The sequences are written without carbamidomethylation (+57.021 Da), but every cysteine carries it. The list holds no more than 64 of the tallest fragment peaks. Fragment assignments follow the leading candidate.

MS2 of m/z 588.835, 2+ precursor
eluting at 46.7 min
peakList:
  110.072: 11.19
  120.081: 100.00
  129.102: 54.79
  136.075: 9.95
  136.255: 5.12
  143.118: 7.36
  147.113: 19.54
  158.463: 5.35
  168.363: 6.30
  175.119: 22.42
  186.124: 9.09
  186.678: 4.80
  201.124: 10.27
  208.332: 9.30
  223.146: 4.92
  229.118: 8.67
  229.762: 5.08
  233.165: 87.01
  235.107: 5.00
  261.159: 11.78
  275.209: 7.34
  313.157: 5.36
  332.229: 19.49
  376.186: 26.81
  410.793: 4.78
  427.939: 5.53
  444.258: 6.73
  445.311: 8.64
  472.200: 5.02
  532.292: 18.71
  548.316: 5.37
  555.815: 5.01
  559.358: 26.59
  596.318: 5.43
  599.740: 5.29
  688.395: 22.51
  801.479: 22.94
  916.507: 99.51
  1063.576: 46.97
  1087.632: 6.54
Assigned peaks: y(1) +K (147.11), y(2) +K (275.21), y(3) +G (332.23), y(4) +L (445.31), y(5) +N (559.36), y(6) +E (688.40), y(7) +L (801.48), y(8) +D (916.51), y(9) +F (1063.58), y(9)++ (532.29), b(2) +IF (261.16), b(3) +D (376.19), y(1)-H2O (129.10), a(2) (233.17), internal GK (186.12), internal DL-CO (201.12), internal DL (229.12), internal DLEN (472.20), imm F (120.08)
Best hit: IFDLENLGKK
Probability: 0.99
Mods: none; Elemental formula: C54H89N13O16; Monoisotopic mass: 1175.6550 Da; Share of listed intensity explained: 80%; Backbone bonds with an ion: 9 of 9; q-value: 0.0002; Order taken from the database: none

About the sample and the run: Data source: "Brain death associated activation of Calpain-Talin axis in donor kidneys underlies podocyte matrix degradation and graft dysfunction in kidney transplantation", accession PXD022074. Sample from Homo sapiens. Sample details: run type: fraction series; material: kidney cortex biopsy, pooled; fraction: gel slice 16. Protein digestion was performed with trypsin. Spectrometer: Q Exactive HF.